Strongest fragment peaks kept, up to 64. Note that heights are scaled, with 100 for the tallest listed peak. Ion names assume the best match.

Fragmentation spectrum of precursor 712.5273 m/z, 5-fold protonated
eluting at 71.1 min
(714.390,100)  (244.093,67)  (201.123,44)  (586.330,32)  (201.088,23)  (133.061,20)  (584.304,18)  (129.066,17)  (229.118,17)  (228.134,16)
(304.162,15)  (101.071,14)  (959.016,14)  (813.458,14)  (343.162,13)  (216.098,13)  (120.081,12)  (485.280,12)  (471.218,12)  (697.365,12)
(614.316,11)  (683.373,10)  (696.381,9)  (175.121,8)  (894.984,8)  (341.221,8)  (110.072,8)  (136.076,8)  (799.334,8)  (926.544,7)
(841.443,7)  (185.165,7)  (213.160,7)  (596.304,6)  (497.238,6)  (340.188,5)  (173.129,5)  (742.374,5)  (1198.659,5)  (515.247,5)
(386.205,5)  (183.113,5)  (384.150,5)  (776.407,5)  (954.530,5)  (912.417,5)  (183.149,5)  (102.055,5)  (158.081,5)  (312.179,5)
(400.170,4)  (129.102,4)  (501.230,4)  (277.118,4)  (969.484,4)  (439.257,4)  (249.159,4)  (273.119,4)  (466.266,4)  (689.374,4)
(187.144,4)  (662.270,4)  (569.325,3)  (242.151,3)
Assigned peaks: E immonium at 102.055, H immonium at 110.072, F immonium at 120.081, y1+ at 175.121, a2+ at 201.123, b2+ at 229.118, y2+ at 304.162, y6++ at 400.170, y8-H2O++ at 497.238, y5+ at 662.270, y6+ at 799.334, y7+ at 912.417
Call: DLVTSHFDSGRPTEEEGVEDAFEVLHENDER
Reliability: 60%
Next best: -
Measured neutral mass: 3557.600 Da

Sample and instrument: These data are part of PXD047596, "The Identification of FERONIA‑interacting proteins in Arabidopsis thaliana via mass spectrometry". Source species: Arabidopsis thaliana. Proteolysis was carried out with trypsin. The spectra come from Q Exactive HF-X, and fragmentation was by HCD.